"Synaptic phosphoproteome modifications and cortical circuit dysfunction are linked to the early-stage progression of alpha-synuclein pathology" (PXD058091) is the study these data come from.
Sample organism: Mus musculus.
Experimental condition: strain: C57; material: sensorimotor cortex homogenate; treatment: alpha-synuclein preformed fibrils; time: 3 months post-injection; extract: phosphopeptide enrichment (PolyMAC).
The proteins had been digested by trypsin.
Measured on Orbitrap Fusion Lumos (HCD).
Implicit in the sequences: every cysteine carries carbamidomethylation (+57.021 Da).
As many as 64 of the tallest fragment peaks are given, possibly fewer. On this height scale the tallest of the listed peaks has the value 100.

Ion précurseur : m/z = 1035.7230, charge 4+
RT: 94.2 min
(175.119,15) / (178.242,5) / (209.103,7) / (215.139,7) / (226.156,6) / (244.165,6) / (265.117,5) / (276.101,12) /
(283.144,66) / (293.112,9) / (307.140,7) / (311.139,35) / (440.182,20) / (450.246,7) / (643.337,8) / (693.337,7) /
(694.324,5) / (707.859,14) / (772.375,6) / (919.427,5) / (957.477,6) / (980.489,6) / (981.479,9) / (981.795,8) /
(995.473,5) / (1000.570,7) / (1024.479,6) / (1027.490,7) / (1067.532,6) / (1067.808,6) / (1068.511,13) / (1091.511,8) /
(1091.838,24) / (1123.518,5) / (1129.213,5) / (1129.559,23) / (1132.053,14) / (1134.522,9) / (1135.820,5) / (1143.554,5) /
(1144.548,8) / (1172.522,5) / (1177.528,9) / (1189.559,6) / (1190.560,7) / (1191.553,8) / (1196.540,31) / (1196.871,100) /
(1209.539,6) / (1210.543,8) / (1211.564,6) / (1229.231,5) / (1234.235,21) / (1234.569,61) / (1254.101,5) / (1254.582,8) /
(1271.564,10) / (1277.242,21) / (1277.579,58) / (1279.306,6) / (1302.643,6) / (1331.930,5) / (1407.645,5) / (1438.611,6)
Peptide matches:
  FYELGEEAMEMFREDEGYIKEEERPLPENEFQR	99%
Modified residues: none
Chemical formula: C182H267N45O62S2
Calculated monoisotopic mass: 4138.8565 Da
Precursor error: +1.6 ppm
Intensity explained: 72%
Cleavages seen: 20 of 32
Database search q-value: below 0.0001
Protein match: Potassium voltage-gated channel subfamily A member 2 (Kcna2, P63141)
Taxon: Mus musculus
Precursor neutral mass: 4138.863 Da
Stretches of unproven order: F1-Y2, M9-R13, G17-Y18, I19-E21, P25-L26, P27-E28, N29-E30, F31-Q32
Ion assignments: 1196.871 = y_29^3 13C, 283.144 = a_2, 1234.569 = y_30^3 13C, 1277.579 = y_31^3 13C, 311.139 = b_2, 1196.540 = y_29^3, 1091.838 = y_26^3 13C, 1129.559 = y_9, 1234.235 = y_30^3, 1277.242 = y_31^3, 440.182 = b_3, 175.119 = y_1, 1132.053 = y_18^2, 707.859 = y_11^2, 1134.522 = y_27^3, 1177.528 = y_28^3, 293.112 = internal YE, 1091.511 = y_26^3, 643.337 = y_10^2, 450.246 = y_3, 693.337 = y_5, 1067.808 = y_25^3, 772.375 = y_12^2, 957.477 = y_15^2, 1067.532 = y_17^2, 1189.559 = y_19^2, 265.117 = internal YE-CO, 919.427 = y_7, 1254.101 = y_20^2